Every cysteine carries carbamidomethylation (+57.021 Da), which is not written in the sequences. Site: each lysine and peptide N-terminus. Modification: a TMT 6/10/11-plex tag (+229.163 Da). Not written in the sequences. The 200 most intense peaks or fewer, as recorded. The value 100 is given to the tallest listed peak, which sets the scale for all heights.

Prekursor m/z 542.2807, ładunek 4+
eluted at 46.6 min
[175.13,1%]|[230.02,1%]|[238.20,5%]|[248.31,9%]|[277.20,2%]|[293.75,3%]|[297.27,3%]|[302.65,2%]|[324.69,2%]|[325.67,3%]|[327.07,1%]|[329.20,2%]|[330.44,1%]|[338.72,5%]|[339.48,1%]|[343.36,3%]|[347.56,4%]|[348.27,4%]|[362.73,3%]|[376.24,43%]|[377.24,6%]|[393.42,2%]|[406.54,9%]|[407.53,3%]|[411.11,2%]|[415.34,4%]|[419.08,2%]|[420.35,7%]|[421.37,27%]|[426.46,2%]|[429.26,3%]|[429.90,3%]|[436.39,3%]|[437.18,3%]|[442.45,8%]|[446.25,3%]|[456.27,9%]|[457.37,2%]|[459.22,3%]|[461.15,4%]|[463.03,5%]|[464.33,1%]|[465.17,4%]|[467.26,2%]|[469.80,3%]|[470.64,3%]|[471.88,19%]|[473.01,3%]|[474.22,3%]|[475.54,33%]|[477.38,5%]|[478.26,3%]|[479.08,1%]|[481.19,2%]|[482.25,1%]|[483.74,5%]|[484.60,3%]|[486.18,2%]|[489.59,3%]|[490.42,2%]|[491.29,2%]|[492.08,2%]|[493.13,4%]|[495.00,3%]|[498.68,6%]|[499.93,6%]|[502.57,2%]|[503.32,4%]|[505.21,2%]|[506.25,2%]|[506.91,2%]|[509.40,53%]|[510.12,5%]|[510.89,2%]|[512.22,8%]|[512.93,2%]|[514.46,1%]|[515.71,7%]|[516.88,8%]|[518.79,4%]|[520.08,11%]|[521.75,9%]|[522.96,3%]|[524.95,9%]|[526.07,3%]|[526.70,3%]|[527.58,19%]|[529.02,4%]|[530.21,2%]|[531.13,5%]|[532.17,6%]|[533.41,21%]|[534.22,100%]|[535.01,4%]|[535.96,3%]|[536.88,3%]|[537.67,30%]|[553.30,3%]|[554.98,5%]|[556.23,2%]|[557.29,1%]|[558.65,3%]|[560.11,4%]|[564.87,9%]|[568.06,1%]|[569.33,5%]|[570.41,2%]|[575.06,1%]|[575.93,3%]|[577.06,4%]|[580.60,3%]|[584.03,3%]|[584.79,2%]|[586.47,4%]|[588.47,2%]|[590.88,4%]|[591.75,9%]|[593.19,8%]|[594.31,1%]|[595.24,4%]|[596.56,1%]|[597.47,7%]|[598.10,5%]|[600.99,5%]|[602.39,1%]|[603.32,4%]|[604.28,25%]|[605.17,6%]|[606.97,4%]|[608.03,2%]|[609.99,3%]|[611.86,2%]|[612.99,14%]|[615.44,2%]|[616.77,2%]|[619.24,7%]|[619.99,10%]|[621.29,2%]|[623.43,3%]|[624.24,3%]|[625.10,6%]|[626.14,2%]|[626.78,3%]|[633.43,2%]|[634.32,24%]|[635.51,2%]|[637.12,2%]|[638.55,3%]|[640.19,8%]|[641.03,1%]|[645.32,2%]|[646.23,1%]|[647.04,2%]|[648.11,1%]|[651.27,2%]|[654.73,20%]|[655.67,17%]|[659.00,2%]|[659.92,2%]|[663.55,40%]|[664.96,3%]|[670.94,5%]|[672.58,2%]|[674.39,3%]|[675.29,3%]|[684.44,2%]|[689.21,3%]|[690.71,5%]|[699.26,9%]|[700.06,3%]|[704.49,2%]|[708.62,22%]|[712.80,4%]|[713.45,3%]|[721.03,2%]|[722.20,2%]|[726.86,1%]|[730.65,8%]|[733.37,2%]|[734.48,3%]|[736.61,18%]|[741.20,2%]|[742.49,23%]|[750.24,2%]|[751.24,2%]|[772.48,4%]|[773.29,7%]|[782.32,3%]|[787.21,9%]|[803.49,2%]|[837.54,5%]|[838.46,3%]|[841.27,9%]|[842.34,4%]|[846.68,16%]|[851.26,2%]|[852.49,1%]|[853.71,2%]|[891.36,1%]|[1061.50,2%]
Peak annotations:
* 376.24 = y1
* 475.54 = y2
* 604.28 = y3
* 612.99 = y8++
* 663.55 = y9++
* 595.24 = b3
* 742.49 = b4
* 841.27 = b5
* 421.37 = b5++
* 471.88 = b6++
* 708.62 = b10++
* 846.68 = b12++
* 591.75 = b8-H2O++
* 699.26 = b10-H2O++
* 377.24 = y1 M+1
* 605.17 = y3 M+1
* 842.34 = b5 M+1
Sequence: DYSFVTEENTFEVK
Posterior probability: 99%
Formula: C93[13C]8H150N18[15N]2O32
Mass error: +0.1 ppm
Intensity explained: 25%
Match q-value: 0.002
Protein match: Tyrosine-protein phosphatase non-receptor type 13 (PTPN13, Q12923)
Position in protein: 1490-1503
Species: Homo sapiens
Stretches of unproven order: D1-S3, E7-T10

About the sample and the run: Derived from Homo sapiens. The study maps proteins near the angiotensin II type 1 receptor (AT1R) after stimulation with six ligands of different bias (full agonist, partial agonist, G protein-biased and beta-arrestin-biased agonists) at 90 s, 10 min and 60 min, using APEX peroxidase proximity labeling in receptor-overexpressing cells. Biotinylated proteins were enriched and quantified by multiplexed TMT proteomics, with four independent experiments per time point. Sample details: material: cells (streptavidin-enriched proximity-labeled proteins); genotype: doxycycline-inducible AT1R-APEX overexpression; extract: biotin-streptavidin enrichment; method: TMT multiplexed labeling, Orbitrap. Proteins were cut into peptides with trypsin. Fragmentation used: CID. Fragment masses are of low resolution, good to about 0.5 m/z.